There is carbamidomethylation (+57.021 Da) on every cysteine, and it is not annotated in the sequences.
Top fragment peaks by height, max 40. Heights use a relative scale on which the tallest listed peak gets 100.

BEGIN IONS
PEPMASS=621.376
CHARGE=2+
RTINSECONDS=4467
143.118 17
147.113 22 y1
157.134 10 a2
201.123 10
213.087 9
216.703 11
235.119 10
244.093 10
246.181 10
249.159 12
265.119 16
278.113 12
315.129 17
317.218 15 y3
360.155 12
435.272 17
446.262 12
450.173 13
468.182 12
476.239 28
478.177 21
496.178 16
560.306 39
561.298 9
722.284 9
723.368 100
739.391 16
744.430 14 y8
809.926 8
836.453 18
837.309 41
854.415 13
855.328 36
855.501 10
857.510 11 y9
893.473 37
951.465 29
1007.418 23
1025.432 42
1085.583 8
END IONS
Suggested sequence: AISLLTSPAAGIK (90%)
Modifications: none
Chemical formula: C56H100N14O17
Monoisotopic mass: 1240.7391 Da
Share of listed intensity explained: 10%
Backbone bonds with an ion: 4 of 12
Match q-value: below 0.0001
Organism: Bos taurus
Order not shown by the fragments: A1-L4, T6-A10, G11-I12
Probable co-eluting peptide: EDNHPFDLGLYNEAVK (3+, m/z 620.96): y2 246.181, y4 446.262, b4 496.178, y5 560.306, y6 723.368, y7 836.453, b7 855.328, y8 893.473, b9 1025.432

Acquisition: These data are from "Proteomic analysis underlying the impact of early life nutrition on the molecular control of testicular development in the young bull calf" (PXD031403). The origin of the sample is Bos taurus. Cleavage enzyme: trypsin. Instrument: Q Exactive; fragmentation: HCD.